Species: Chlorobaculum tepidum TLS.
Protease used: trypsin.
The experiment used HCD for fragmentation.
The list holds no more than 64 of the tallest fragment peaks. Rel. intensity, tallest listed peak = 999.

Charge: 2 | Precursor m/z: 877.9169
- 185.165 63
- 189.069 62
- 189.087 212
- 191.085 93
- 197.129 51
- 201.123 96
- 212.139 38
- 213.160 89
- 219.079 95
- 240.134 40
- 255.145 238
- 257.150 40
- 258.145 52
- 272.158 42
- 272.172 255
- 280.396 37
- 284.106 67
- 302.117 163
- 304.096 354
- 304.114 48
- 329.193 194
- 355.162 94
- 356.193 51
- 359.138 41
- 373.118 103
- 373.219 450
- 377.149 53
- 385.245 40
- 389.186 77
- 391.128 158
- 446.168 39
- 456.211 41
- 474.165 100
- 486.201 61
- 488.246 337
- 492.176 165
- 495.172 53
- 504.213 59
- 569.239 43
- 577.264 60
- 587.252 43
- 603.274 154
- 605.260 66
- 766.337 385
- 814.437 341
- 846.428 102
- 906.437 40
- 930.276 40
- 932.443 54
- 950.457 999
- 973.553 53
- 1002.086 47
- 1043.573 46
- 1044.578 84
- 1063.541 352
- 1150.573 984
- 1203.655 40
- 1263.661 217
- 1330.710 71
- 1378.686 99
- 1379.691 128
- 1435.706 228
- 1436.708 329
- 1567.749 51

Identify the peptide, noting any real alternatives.
1) TSMGDISIALYDDTPR [0.99]

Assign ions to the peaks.
ion	m/z
y2	272.172
y3	373.219
y4	488.246
y5	603.274
y6	766.337
y8	950.457
y9	1063.541
y10	1150.573
y11	1263.661
y12	1378.686
y13	1435.706
b2	189.087
b4	377.149
b5	492.176
b6	605.260
y2-NH3	255.145
y3-NH3	356.193
y8-H2O	932.443
b3-H2O	302.117
b4-H2O	359.138
b5-H2O	474.165
b6-H2O	587.252
a6	577.264
int MG	189.069
int SM-CO	191.085
int IS	201.123
int SM	219.079
int MGD	304.096
int ISIA	385.245
int SMGD	391.128
int YDDT	495.172
y12 isotope	1379.691
y13 isotope	1436.708

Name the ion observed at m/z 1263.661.
m/z 1263.661 is y11: the last 11 residues (ISIALYDDTPR), charge 1+.

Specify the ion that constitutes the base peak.
m/z 950.457 is labelled y8, which refers to the last 8 residues (ALYDDTPR), charge 1+.